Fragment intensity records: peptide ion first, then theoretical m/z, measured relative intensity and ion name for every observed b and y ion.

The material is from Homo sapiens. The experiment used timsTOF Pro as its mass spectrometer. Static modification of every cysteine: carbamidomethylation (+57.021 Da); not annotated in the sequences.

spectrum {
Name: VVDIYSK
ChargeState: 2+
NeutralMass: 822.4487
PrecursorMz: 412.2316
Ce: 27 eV
mass/charge  Int.  annotation
314.171  0.539  b3
397.208  0.196  y3
510.292  0.637  y4
625.319  0.529  y5
724.388  1.000  y6
}

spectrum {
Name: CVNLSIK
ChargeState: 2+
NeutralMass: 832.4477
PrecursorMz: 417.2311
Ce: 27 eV
mass/charge  Int.  annotation
260.197  0.735  y2
347.229  0.976  y3
460.313  0.904  y4
574.356  1.000  y5
673.424  0.133  y6
}

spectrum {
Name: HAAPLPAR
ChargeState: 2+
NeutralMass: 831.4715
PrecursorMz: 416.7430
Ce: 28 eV
mass/charge  Int.  annotation
209.103  1.000  b2
456.293  0.888  y4
553.346  0.787  y5
624.383  0.708  y6
695.420  0.966  y7
}

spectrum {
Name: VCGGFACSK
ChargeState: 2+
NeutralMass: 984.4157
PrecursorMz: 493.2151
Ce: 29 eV
mass/charge  Int.  annotation
394.175  0.828  y3
465.213  0.582  y4
612.281  0.552  y5
669.302  1.000  y6
726.324  1.000  y7
886.355  0.978  y8
}

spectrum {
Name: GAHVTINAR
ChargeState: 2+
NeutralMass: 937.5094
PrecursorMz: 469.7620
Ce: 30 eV
mass/charge  Int.  annotation
266.125  0.202  b3
360.199  0.188  y3
365.193  0.187  b4
473.283  0.194  y4
574.331  0.573  y5
673.399  1.000  y6
693.368  0.065  b7
810.458  0.060  y7
}

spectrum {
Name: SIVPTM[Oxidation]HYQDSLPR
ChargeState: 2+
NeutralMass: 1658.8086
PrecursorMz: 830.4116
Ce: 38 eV
mass/charge  Int.  annotation
385.256  0.590  y3
472.288  0.990  y4
715.373  0.890  y6
1015.496  0.500  y8
1162.531  0.090  y9
1360.631  1.000  y11
}

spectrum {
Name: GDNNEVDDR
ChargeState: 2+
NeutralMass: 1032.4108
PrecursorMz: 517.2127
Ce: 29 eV
mass/charge  Int.  annotation
290.146  0.513  y2
401.142  0.387  b4
405.173  0.606  y3
504.241  1.000  y4
530.184  0.450  b5
633.284  0.575  y5
747.327  0.462  y6
861.370  0.394  y7
}

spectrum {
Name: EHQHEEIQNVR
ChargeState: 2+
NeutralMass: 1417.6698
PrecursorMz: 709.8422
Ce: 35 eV
mass/charge  Int.  annotation
267.109  0.343  b2
388.230  0.903  y3
395.167  1.000  b3
516.289  0.746  y4
532.226  0.485  b4
629.373  0.657  y5
758.416  0.373  y6
887.458  0.649  y7
903.396  0.545  b7
1024.517  0.791  y8
1031.454  0.687  b8
1152.576  0.515  y9
}

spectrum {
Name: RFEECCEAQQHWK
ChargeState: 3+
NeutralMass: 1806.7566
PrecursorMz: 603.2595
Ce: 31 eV
mass/charge  Int.  annotation
562.262  0.467  b4
669.764  0.477  b10++
722.293  0.580  b5
882.323  0.224  b6
926.448  0.897  y7
1011.366  1.000  b7
1210.462  0.430  b9
1338.520  0.308  b10
}

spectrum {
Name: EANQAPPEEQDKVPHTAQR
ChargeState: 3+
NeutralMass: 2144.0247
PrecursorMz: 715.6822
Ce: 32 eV
mass/charge  Int.  annotation
374.215  0.280  y3
514.226  1.000  b5
611.278  0.554  b6
654.836  0.349  y11++
708.331  0.417  b7
709.374  0.531  y6
719.358  0.486  y12++
767.884  0.640  y13++
808.442  0.486  y7
816.410  0.634  y14++
851.929  0.731  y15++
915.958  0.440  y16++
936.537  0.234  y8
972.980  0.577  y17++
1008.498  0.234  y18++
1179.623  0.246  y10
}

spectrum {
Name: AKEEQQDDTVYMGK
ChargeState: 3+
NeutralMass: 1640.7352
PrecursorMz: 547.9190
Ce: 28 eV
mass/charge  Int.  annotation
349.681  1.000  y6++
498.238  0.367  y4
523.225  0.939  b9++
586.283  0.602  b5
597.307  0.592  y5
698.354  0.479  y6
748.322  0.867  b13++
785.856  0.847  y13++
813.381  0.673  y7
928.408  0.592  y8
1045.443  0.388  b9
}

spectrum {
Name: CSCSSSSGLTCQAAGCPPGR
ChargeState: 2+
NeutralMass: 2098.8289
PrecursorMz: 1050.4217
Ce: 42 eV
mass/charge  Int.  annotation
329.193  0.620  y3
426.246  0.853  y4
586.277  0.792  y5
643.298  0.503  y6
714.335  1.000  y7
756.229  0.399  b7
785.372  0.374  y8
813.250  0.344  b8
913.431  0.264  y9
926.334  0.337  b9
1027.382  0.331  b10
1073.462  0.730  y10
1174.509  0.368  y11
1287.593  0.386  y12
1344.615  0.386  y13
1386.508  0.466  b13
1431.647  0.620  y14
1518.679  0.239  y15
1674.598  0.337  b16
}

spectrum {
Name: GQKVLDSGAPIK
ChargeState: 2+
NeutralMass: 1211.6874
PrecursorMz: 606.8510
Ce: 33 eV
mass/charge  Int.  annotation
314.182  0.604  b3
413.251  0.530  b4
526.335  0.560  b5
572.340  0.843  y6
641.362  0.537  b6
687.367  0.672  y7
785.415  0.373  b8
800.451  0.575  y8
856.452  0.470  b9
899.520  1.000  y9
953.505  0.284  b10
1027.615  0.410  y10
1066.589  0.410  b11
}